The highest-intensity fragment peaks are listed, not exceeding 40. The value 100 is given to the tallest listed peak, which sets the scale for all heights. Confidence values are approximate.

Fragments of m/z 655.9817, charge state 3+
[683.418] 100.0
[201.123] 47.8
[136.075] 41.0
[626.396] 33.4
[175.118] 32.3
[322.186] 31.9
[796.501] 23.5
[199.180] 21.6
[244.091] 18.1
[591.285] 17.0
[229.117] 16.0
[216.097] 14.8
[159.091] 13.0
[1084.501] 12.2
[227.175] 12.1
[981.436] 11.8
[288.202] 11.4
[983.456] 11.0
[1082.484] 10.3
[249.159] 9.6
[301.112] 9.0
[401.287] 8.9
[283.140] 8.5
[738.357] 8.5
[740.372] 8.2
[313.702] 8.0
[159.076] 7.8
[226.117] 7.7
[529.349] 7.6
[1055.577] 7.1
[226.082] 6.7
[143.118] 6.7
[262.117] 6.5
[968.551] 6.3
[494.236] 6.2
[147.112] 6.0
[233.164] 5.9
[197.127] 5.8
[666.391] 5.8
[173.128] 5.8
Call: NEGADYFNSD[+57.0215]IGPQILR (0.90)
Calculated mass: 1964.9228 Da | Error: +0.2 ppm | Share of listed intensity explained: 63% | Stretches of unproven order: N1-E2, A4-D5, Y6-N8
Fragment assignments:
[683.418] 100.0 = y6+
[201.123] 47.8 = unknown
[136.075] 41.0 = immonium Y
[626.396] 33.4 = y5+
[175.118] 32.3 = y1+
[322.186] 31.9 = unknown
[796.501] 23.5 = y7+
[199.180] 21.6 = internal IL-CO
[244.091] 18.1 = b2+
[591.285] 17.0 = unknown
[229.117] 16.0 = unknown
[216.097] 14.8 = a2+
[159.091] 13.0 = unknown
[1084.501] 12.2 = unknown
[227.175] 12.1 = internal IL
[981.436] 11.8 = unknown
[288.202] 11.4 = y2+
[983.456] 11.0 = unknown
[1082.484] 10.3 = unknown
[249.159] 9.6 = unknown
[301.112] 9.0 = b3+
[401.287] 8.9 = y3+
[283.140] 8.5 = internal GPQ
[738.357] 8.5 = unknown
[740.372] 8.2 = y12++
[313.702] 8.0 = y5++
[159.076] 7.8 = unknown
[226.117] 7.7 = internal PQ
[529.349] 7.6 = y4+
[1055.577] 7.1 = y9+
[226.082] 6.7 = b2-H2O+
[143.118] 6.7 = unknown
[262.117] 6.5 = internal FN
[968.551] 6.3 = y8+
[494.236] 6.2 = unknown
[147.112] 6.0 = unknown
[233.164] 5.9 = unknown
[197.127] 5.8 = unknown
[666.391] 5.8 = y6-NH3+
[173.128] 5.8 = unknown

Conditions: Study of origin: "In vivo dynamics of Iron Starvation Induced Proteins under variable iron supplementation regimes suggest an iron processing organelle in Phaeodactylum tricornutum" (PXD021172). The biological source of the sample is Phaeodactylum tricornutum. Conditions of this sample: material: cells. Digestion protease: trypsin. Note that the instrument was Q Exactive Plus.